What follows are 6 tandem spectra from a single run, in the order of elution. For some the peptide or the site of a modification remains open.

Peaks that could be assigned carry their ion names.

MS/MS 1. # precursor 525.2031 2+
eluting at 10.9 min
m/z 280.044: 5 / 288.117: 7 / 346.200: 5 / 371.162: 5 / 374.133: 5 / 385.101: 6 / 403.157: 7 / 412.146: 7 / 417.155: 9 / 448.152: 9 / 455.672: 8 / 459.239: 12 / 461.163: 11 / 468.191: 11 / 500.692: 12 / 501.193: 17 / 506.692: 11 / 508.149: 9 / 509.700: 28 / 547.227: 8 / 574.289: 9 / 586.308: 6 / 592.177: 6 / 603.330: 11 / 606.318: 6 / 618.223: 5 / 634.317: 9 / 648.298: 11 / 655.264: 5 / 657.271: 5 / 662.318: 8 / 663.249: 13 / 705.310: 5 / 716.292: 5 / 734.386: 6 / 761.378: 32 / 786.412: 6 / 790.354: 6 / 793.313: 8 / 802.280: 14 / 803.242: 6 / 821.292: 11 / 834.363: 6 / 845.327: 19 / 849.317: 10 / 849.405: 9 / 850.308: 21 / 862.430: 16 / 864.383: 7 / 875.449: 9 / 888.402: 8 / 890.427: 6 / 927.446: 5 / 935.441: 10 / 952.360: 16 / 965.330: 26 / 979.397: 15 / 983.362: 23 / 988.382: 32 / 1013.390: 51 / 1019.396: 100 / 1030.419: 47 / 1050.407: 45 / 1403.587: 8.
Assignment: no reliable match

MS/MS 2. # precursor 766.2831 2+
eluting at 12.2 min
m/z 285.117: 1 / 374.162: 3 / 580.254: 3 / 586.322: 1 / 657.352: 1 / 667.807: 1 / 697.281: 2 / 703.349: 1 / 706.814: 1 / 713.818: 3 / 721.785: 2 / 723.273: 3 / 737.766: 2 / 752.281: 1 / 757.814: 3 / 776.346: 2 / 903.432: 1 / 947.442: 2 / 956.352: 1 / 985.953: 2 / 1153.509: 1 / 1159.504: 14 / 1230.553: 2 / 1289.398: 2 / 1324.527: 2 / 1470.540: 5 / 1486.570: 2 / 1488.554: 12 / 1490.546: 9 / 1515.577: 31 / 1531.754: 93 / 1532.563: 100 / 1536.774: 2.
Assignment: no peptide assigned

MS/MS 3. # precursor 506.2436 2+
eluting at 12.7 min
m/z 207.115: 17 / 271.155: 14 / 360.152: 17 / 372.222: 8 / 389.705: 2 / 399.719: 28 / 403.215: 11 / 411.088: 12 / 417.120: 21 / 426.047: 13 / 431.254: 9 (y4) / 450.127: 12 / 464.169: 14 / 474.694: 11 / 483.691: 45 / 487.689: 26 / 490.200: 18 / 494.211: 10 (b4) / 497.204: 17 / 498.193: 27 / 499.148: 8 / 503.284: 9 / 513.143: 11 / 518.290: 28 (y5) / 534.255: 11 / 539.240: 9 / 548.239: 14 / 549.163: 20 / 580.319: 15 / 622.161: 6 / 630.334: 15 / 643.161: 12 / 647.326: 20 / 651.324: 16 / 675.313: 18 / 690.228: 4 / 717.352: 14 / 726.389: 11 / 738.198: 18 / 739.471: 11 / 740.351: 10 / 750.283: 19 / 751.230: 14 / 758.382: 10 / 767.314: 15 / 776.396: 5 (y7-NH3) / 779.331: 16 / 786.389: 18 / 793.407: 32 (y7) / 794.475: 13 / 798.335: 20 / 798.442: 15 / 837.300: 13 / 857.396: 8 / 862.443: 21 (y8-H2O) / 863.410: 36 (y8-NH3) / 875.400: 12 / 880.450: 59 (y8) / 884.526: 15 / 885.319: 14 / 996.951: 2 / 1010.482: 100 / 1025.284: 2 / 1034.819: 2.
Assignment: MSFQSGQVK (0.50); or none of these (0.50)

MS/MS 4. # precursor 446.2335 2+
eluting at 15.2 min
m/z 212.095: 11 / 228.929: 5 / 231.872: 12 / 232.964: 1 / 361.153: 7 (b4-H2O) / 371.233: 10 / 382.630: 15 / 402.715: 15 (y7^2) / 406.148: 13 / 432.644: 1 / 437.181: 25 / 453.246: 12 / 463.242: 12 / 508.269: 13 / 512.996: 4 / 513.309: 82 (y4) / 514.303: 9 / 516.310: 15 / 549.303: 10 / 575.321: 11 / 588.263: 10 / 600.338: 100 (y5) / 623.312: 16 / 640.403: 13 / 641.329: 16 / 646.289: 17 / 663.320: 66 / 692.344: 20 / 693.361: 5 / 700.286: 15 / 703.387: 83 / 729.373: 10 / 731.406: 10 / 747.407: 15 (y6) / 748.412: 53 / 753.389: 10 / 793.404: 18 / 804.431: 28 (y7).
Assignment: SGFSPIQR (0.85); or none of these (0.15)
Protein's organism: Periconia digitata

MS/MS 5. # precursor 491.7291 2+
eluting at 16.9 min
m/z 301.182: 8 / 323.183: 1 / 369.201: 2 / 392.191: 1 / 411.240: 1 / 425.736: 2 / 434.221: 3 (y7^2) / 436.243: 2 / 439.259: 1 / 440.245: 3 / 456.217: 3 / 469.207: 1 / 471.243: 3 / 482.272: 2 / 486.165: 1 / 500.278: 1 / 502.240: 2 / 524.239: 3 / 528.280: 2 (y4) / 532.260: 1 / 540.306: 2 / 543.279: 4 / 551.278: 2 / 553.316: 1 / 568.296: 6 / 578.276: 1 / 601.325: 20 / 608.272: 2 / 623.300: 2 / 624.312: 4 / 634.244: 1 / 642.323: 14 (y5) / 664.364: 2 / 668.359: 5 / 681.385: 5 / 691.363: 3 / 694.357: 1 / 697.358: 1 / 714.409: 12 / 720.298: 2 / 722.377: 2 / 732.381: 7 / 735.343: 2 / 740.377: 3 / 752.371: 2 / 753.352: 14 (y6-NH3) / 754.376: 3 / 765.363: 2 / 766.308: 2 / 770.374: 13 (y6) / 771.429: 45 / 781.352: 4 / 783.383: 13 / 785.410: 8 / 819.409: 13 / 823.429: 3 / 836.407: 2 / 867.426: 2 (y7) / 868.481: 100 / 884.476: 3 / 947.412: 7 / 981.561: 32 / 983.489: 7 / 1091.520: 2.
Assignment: DPQNYFAK (0.85); or none of these (0.15)
Protein's organism: Periconia digitata

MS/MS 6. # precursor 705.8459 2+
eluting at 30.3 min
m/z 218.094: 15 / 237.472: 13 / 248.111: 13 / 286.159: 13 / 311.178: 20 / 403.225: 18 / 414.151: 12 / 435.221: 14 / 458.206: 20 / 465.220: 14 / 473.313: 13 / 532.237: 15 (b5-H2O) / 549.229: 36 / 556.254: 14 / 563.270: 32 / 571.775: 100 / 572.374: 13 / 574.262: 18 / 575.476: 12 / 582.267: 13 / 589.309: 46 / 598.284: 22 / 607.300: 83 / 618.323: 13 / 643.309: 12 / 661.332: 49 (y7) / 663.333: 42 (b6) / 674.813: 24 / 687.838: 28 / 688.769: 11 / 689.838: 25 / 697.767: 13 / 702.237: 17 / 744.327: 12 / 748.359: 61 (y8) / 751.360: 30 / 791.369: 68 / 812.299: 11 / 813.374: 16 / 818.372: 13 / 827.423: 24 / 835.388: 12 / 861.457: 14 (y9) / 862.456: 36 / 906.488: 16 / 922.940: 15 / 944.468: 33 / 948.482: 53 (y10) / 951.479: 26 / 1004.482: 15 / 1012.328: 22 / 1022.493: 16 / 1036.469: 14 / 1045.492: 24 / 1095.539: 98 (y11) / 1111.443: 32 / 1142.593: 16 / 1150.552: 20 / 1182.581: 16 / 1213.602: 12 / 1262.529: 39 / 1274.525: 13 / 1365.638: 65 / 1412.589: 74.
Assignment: SVEFSLSPMASAGK (0.90)
Protein's organism: Periconia digitata

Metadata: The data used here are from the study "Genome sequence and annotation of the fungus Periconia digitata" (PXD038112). Taxonomy: Periconia digitata. Mycelium ground in liquid nitrogen, sequential Tris/NaCl/urea/guanidine extraction, reduction, alkylation, trypsin digestion, C18 cleanup; nanoUHPLC timsTOF Pro PASEF DDA, Aurora C18 column, 57 min gradient. Conditions of this sample: strain: Y3 (CNCM I-4278); material: mycelium. Digest: trypsin. Measurements were performed with timsTOF Pro as the instrument.